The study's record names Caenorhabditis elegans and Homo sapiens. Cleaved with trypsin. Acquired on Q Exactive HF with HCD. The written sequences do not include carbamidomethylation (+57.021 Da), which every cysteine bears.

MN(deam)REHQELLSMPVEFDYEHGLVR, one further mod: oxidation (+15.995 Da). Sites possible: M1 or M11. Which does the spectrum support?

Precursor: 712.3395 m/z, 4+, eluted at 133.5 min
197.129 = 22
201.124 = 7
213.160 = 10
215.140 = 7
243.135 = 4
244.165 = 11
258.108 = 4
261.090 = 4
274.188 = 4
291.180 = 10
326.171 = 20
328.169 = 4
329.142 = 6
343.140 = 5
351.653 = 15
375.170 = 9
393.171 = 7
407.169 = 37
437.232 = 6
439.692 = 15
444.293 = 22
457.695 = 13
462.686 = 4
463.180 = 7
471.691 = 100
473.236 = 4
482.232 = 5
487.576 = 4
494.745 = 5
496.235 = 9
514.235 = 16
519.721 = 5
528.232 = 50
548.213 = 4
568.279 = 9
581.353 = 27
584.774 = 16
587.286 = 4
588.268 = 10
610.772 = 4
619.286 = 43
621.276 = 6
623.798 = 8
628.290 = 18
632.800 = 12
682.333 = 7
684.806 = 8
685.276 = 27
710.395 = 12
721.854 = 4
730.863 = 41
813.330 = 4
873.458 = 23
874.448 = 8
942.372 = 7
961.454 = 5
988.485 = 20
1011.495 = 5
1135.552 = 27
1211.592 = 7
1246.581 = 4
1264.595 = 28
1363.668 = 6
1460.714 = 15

b6(2+) at 407.169, b7(2+) at 471.691 and b8(2+) at 528.232 will fit M1 but will not fit M11. So it is M1: M(ox)N(deam)REHQELLSMPVEFDYEHGLVR.

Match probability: 95%
Labelled peaks:
471.691  b7(2+)
528.232  b8(2+)
619.286  b10-H2O(2+)
730.863  y12(2+)
407.169  b6(2+)
1264.595  y10
685.276  b5
1135.552  y9
581.353  y5
873.458  y7
444.293  y4
197.129  int(PV)
326.171  int(PVE)
988.485  y8
628.290  b10(2+)
584.774  b9(2+)
1460.714  y12
632.800  y10(2+)
710.395  y6
588.268  int(PVEFD)
213.160  int(LV)
291.180  y5(2+)
568.279  y9(2+)
623.798  y10-H2O(2+)
684.806  b11-H2O(2+)
942.372  b7
201.124  int(LS)
682.333  y11(2+)
463.180  b7-NH3(2+)
215.140  int(EL-CO)
1363.668  y11
437.232  y7(2+)
621.276  b5-CH4SO
343.140  b5(2+)
519.721  b8-NH3(2+)
494.745  y8(2+)
243.135  int(EL)
721.854  y12-H2O(2+)
258.108  int(QE)
487.576  y12(3+)
274.188  y2
1246.581  y10-H2O
473.236  int(PVEF)
548.213  b4
813.330  b6
462.686  b7-H2O(2+)
328.169  int(MPV)